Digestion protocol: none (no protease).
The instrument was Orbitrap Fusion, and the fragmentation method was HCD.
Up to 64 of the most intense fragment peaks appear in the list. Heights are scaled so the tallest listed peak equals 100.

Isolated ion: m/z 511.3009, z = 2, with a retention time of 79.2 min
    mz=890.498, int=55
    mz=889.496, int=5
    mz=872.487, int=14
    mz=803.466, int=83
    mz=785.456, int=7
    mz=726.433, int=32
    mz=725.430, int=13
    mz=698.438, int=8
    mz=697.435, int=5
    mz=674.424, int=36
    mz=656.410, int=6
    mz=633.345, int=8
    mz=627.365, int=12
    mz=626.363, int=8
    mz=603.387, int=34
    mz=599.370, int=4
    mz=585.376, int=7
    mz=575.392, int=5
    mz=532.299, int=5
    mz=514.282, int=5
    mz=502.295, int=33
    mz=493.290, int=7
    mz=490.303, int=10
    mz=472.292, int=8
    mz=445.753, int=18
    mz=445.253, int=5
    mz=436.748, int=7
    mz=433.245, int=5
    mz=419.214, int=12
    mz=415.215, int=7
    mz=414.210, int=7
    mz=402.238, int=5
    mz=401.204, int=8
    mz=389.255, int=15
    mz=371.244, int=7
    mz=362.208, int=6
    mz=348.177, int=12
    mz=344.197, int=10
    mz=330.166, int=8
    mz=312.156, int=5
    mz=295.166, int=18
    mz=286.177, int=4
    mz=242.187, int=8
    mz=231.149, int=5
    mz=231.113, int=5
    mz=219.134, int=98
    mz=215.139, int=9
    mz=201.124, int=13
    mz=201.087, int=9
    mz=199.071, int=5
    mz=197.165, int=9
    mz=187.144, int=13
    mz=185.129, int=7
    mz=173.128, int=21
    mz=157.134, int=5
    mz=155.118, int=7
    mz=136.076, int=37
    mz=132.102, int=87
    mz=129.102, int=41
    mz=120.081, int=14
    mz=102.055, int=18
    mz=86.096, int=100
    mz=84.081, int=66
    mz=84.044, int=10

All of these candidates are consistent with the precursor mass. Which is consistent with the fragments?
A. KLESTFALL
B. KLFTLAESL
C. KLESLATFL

B = KLFTLAESL.

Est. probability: 0.99
Explained peaks: imm. L/I 86.096, y2 219.134, y1 132.102, b7 803.466, imm. K-NH3 84.081, b8 890.498, b6 674.424, b5 603.387, parent-H2O++ 502.295, b8++ 445.753, imm. E 102.055, b3 389.255, imm. F 120.081, b8-H2O 872.487, y2-H2O 201.124, internal-TL-CO 187.144, y3 348.177, y4 419.214, internal-LFT-H2O 344.197, b4 490.303, imm. E-H2O 84.044, internal-AE 201.087, internal-TL 215.139, y6 633.345, b4-H2O 472.292, y3-H2O 330.166, b2 242.187, y4-H2O 401.204, b5-H2O 585.376, b7-H2O 785.456, b3-H2O 371.244, internal-LA 185.129, b8-H2O++ 436.748, internal-LFT 362.208, b6-H2O 656.410, y5-H2O 514.282, y5 532.299, a5 575.392, internal-LA-CO 157.134, internal-FTLA 433.245, b7++ 402.238, internal-TLA 286.177